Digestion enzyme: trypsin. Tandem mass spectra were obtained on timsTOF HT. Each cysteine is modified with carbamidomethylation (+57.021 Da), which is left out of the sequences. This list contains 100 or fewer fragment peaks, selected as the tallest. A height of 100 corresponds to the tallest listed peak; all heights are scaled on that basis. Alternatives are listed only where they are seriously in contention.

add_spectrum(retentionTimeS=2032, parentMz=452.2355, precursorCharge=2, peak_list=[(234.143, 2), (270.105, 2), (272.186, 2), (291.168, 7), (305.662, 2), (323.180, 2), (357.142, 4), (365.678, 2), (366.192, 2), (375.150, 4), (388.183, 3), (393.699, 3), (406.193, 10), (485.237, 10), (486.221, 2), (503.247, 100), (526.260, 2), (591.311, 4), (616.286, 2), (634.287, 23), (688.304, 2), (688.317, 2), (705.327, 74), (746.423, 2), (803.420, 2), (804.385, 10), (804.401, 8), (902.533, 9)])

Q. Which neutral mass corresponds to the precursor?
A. The value is 902.456 Da, the product of (m/z − 1.00728) and 2.

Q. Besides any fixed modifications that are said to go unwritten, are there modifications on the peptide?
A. No, none to report.

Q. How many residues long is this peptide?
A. The peptide has 9 residues.

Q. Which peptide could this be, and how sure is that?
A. VVAMPDGSK
Assignment confidence: firm

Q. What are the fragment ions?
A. 234.14: y2 +SK; 291.17: y3 +G; 406.19: y4 +D; 503.25: y5 +P; 634.29: y6 +M; 705.33: y7 +A; 804.39: y8 +V; 388.18: y4-H2O; 485.24: y5-H2O; 486.22: y5-NH3; 616.29: y6-H2O; 688.30: y7-NH3; 393.70: y8-H2O 2+; 357.14: int. PDGS

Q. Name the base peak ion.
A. That's y5 at m/z 503.247, in other words the last 5 residues (PDGSK), charge 1+.

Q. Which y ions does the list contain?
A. y2, y3, y4, y5, y6, y7 and y8.

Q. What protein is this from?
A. Tail fiber protein (A0A6M4B9N9, Pseudomonas phage), residues 101 to 109.